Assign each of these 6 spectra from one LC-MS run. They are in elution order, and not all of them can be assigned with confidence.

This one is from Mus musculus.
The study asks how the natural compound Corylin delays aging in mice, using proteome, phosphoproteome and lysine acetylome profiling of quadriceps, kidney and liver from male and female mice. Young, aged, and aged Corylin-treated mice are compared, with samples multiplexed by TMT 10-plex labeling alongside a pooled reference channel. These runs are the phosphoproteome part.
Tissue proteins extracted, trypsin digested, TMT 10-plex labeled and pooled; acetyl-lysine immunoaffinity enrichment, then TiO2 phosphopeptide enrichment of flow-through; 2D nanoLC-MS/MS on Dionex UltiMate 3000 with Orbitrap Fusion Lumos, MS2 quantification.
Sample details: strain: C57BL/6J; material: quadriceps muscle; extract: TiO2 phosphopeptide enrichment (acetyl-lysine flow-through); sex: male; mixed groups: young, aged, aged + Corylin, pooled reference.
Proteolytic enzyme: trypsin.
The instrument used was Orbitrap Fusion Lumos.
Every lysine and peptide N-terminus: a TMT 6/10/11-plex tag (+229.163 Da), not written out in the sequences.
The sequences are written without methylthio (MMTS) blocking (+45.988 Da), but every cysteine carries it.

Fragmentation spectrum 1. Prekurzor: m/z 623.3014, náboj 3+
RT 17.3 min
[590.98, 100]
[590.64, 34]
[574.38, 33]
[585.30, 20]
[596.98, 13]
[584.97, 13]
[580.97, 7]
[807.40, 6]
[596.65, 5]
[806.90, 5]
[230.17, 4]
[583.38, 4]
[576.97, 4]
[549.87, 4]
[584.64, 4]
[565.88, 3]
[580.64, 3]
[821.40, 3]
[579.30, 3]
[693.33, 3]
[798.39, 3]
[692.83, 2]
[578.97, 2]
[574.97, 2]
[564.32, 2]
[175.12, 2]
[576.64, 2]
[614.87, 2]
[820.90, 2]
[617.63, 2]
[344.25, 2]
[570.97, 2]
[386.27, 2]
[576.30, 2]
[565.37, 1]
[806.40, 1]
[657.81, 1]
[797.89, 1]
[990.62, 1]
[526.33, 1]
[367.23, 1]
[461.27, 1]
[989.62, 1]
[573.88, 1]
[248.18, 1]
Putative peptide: RASCSS[Phospho]STGGSKR
Reliability: uncertain
Other possibilities: RASCS[Phospho]SSTGGSKR, outside chance; RASCSSS[Phospho]TGGSKR, outside chance; RAS[Phospho]CSSSTGGSKR, outside chance
Explained peaks for the leading candidate: 175.12 [y1]; 230.17 [cleaved tag]; 367.23 [y5++]; 386.27 [b1]; 461.27 [y7++]; 526.33 [b3-H2O]; 590.64 [precursor-H3PO4+++]; 617.63 [precursor-NH3+++]; 692.83 [y12-H3PO4++]; 693.33 [b4]

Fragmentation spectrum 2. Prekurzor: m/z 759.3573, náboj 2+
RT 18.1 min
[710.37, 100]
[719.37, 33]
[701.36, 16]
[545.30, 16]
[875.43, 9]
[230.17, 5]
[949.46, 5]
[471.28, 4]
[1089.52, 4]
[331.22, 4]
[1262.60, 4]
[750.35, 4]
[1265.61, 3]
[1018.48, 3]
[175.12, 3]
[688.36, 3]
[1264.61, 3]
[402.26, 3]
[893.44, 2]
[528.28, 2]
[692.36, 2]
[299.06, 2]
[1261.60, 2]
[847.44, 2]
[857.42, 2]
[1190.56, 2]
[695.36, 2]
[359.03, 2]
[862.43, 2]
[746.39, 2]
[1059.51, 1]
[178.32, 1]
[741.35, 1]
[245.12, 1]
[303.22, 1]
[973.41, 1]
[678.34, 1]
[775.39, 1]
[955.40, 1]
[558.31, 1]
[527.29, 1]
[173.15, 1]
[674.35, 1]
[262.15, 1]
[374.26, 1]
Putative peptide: TAS[Phospho]SSTEPSVSR
Reliability: secure
Explained peaks: 175.12 [y1]; 230.17 [cleaved tag]; 245.12 [y2-NH3]; 262.15 [y2]; 303.22 [a1]; 331.22 [b1]; 374.26 [a2]; 402.26 [b2]; 471.28 [b3-H3PO4]; 527.29 [y5-H2O]; 528.28 [y5-NH3]; 545.30 [y5]; 558.31 [b4-H3PO4]; 674.35 [y6]; 710.37 [precursor-H3PO4++]; 746.39 [b6-H3PO4]; 750.35 [precursor-H2O++]; 775.39 [y7]; 862.43 [y8]; 875.43 [b7-H3PO4]; 949.46 [y9]; 955.40 [b7-H2O]; 973.41 [b7]; 1018.48 [y10-H3PO4]; 1059.51 [b9-H3PO4]; 1089.52 [y11-H3PO4]

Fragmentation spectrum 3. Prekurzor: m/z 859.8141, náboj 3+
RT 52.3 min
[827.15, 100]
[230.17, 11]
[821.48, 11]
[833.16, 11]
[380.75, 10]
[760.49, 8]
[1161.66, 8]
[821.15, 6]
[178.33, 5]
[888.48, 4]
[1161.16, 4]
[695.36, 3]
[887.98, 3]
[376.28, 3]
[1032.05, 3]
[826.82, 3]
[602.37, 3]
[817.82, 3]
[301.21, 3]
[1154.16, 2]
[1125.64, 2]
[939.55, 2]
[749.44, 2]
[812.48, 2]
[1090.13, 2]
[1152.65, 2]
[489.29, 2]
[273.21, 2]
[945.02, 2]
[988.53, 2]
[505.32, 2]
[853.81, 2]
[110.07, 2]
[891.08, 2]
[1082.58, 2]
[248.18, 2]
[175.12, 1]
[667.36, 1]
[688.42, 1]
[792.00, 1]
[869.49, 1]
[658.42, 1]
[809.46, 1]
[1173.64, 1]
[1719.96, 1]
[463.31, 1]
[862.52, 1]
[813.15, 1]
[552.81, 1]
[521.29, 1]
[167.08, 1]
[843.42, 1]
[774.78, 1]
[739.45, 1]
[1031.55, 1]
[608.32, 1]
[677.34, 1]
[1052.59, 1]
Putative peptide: ASTIFLSKS[Phospho]QTDVREK
Reliability: probable
Other possibilities: ASTIFLS[Phospho]KSQTDVREK, outside chance
Explained peaks for the leading candidate: 230.17 [cleaved tag]; 273.21 [a1]; 301.21 [b1]; 376.28 [y1]; 380.75 [y4++]; 489.29 [b3]; 505.32 [y2]; 552.81 [y7++]; 602.37 [b4]; 688.42 [b9-H3PO4++]; 749.44 [b5]; 760.49 [y4]; 809.46 [y10-H3PO4++]; 827.15 [precursor-H3PO4+++]; 853.81 [precursor-H2O+++]; 862.52 [b6]; 939.55 [y12-H3PO4++]; 988.53 [y12++]; 1052.59 [b15-H3PO4++]; 1090.13 [y15-H3PO4++]; 1173.64 [y8-H3PO4]; 1719.96 [b12-H3PO4]

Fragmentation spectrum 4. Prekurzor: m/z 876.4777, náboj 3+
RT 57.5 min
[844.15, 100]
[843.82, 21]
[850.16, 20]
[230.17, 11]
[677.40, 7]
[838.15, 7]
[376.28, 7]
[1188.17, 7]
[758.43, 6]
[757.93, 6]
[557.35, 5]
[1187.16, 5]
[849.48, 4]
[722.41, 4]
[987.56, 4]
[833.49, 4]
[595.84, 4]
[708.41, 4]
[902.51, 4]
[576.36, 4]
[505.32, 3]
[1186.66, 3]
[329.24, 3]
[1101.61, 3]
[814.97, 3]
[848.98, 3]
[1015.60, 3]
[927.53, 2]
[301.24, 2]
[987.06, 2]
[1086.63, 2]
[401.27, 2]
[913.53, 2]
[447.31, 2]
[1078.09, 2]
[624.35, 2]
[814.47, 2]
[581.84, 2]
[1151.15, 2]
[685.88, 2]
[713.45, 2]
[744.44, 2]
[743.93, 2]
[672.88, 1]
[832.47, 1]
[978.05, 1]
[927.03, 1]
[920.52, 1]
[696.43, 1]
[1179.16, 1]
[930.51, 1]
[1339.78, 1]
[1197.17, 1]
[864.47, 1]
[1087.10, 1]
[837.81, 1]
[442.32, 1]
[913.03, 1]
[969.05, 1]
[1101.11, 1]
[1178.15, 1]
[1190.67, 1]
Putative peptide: VLDRPGPPEGPVAIS[Phospho]GVTAEK
Reliability: secure
Explained peaks: 230.17 [cleaved tag]; 301.24 [a1]; 329.24 [b1]; 376.28 [y1]; 442.32 [b2]; 505.32 [y2]; 557.35 [b3]; 576.36 [y3]; 595.84 [b9++]; 624.35 [b10++]; 672.88 [b11++]; 677.40 [y4]; 696.43 [b4-NH3]; 713.45 [b4]; 722.41 [b12++]; 757.93 [b13++]; 758.43 [b13++ iso1]; 814.47 [b14++]; 814.97 [b14++ iso1]; 833.49 [y6]; 843.82 [precursor-H3PO4+++]; 848.98 [b15-H3PO4++]; 849.48 [b15-H3PO4++ iso1]; 902.51 [y7-H3PO4]; 927.03 [b17-H3PO4++]; 927.53 [b17-H3PO4++ iso1]; 987.06 [y18-H3PO4++]; 987.56 [y18-H3PO4++ iso1]; 1015.60 [y8-H3PO4]; 1086.63 [y9-H3PO4]; 1101.11 [y20-H3PO4++]; 1190.67 [b9]; 1339.78 [y12-H3PO4]

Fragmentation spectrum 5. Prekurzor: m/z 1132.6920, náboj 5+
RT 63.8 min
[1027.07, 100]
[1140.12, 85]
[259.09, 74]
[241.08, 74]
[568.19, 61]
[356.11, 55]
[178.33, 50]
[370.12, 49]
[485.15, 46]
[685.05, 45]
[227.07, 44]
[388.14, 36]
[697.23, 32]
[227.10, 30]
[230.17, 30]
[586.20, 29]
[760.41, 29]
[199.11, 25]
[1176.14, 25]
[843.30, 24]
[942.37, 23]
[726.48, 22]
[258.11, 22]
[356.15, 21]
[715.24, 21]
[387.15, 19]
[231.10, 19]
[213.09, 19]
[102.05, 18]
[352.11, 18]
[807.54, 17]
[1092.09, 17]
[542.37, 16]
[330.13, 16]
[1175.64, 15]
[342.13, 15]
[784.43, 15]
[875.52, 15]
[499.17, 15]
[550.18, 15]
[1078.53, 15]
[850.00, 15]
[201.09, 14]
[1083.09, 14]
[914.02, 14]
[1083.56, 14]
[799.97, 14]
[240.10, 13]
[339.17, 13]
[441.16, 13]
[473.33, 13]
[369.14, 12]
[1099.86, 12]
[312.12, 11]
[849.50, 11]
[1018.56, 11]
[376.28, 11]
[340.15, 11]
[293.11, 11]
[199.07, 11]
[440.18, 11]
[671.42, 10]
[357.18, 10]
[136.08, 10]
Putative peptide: MS[Phospho]DEET[Phospho]EQVEEQYEEEEEAQEEEVQEEEEVQEEEKPRPK
Reliability: outside chance
Other possibilities: MS[Phospho]DEETEQVEEQY[Phospho]EEEEEAQEEEVQEEEEVQEEEKPRPK, outside chance; MSDEET[Phospho]EQVEEQY[Phospho]EEEEEAQEEEVQEEEEVQEEEKPRPK, outside chance
Explained peaks for the leading candidate: 102.05 [imm E]; 136.08 [imm Y]; 230.17 [cleaved tag]; 376.28 [y1]; 473.33 [y2]; 542.37 [y5++]; 671.42 [y7++]; 726.48 [y4]; 799.97 [y9++]; 849.50 [y10++]; 850.00 [y10++ iso1]; 914.02 [y11++]

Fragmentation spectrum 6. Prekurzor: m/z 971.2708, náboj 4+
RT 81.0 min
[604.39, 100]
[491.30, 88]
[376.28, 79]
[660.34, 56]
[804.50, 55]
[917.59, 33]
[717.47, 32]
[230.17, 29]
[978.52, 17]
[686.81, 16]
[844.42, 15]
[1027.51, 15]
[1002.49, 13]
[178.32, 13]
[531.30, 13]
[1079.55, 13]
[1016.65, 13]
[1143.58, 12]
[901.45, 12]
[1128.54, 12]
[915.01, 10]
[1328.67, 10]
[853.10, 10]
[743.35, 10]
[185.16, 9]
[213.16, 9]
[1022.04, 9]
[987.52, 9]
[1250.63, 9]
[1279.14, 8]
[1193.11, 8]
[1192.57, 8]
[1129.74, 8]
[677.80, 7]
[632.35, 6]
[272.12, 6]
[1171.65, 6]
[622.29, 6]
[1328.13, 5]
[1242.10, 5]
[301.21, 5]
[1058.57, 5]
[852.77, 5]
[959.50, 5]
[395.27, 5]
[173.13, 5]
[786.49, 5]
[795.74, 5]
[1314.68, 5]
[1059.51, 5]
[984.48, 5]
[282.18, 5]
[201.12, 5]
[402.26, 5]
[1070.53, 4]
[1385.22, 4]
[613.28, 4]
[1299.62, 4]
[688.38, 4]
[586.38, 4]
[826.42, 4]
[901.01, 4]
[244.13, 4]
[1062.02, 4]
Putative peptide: ATEEPSGTGS[Phospho]DELIKSDQVNGVLVLSLLDK
Reliability: secure
Explained peaks: 173.13 [int LS-CO]; 185.16 [int VL-CO]; 201.12 [int LS]; 213.16 [int VL]; 230.17 [cleaved tag]; 301.21 [b1]; 376.28 [y1]; 402.26 [b2]; 491.30 [y2]; 531.30 [b3]; 586.38 [y3-H2O]; 604.39 [y3]; 632.35 [a4]; 660.34 [b4]; 688.38 [int KSDQ]; 717.47 [y4]; 786.49 [y5-H2O]; 804.50 [y5]; 826.42 [b6-H2O]; 844.42 [b6]; 901.45 [b7]; 917.59 [y6]; 978.52 [b15-H3PO4++]; 984.48 [b8-H2O]; 1002.49 [b8]; 1016.65 [y7]; 1022.04 [b16-H3PO4++]; 1027.51 [b15++]; 1059.51 [b9]; 1062.02 [b16-H2O++]; 1079.55 [b17-H3PO4++]; 1128.54 [b17++]; 1129.74 [y8]; 1143.58 [b18-H3PO4++]; 1192.57 [b18++]; 1193.11 [b19-H3PO4++]; 1242.10 [b19++]